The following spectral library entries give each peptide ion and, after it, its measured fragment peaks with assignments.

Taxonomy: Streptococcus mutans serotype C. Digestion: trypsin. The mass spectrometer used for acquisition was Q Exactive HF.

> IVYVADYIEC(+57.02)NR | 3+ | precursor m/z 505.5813
<peaks>
110.071(15)
120.081(28)
129.102(53)
130.086(11)
136.075(100) = Y immonium
141.066(6)
147.112(15)
159.076(11) = int. AD-CO
170.092(16)
171.113(5) = int. VA
173.128(6)
175.118(36) = y1
185.165(27) = a2
186.124(5)
187.071(6) = int. AD
199.180(25)
212.103(23)
213.159(17) = b2
215.138(14)
227.175(6)
235.142(27) = int. VY-CO
237.123(14)
263.139(17) = int. VY
275.208(6)
303.652(14)
303.695(14)
375.168(16)
376.222(13) = b3
416.262(15)
449.193(37) = y3
488.264(5)
560.217(6) = y4-H2O
578.233(78) = y4
612.382(18)
671.444(32)
691.317(14) = y5
764.473(6)
854.377(6) = y6
1040.436(15) = y8
1078.623(6)
</peaks>
P(correct): 0.99

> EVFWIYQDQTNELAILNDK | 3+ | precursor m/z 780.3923
<peaks>
183.112(25)
185.128(8) = int. LA
199.181(14) = int. IL-CO
200.139(31) = int. LN-CO
201.123(62) = a2
213.159(9)
217.138(10)
227.177(10) = int. IL
228.135(11) = int. LN
229.118(51) = b2
229.154(8)
243.133(9) = int. EL
244.093(15) = int. QD
262.140(15) = y2
272.176(9)
303.672(100)
306.161(11) = int. FW-CO
334.154(16) = int. FW
358.169(9) = y3-H2O
376.184(75) = b3
489.269(52) = y4
516.265(9)
544.257(14) = b4-H2O
562.262(11) = b4
602.354(38) = y5
673.392(52) = y6
674.384(15)
729.382(13)
786.472(31) = y7
915.501(11) = y8
950.450(14)
1029.567(15) = y9
1286.665(10)
1360.698(25)
1361.683(12)
</peaks>
P(correct): 0.99

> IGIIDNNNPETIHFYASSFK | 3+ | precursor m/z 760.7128
<peaks>
159.091(26)
171.112(39) = b2
199.180(18)
203.121(25)
212.066(14)
227.101(12) = int. PE
229.093(32) = int. NN
230.075(16) = int. DN
231.116(13)
239.174(18)
284.196(58) = b3
294.180(16) = y2
328.149(10) = int. PET
373.148(10)
381.212(15) = y3
458.160(12) = int. DNNN
468.243(19) = y4
493.739(10) = y8++
539.280(20) = y5
702.344(35) = y6
713.851(42) = y12++
770.875(15) = y13++
790.443(22)
833.406(11)
849.411(48) = y7
889.520(13)
913.430(15)
933.917(17) = y16-NH3++
942.428(17) = y16++
959.453(11)
986.471(73) = y8
999.472(12)
1026.521(11)
1099.556(23) = y9
1140.561(17) = precursor++
1200.599(28) = y10
1329.641(13) = y11
1426.696(100) = y12
1471.806(14)
1540.745(11) = y13
</peaks>
P(correct): 0.99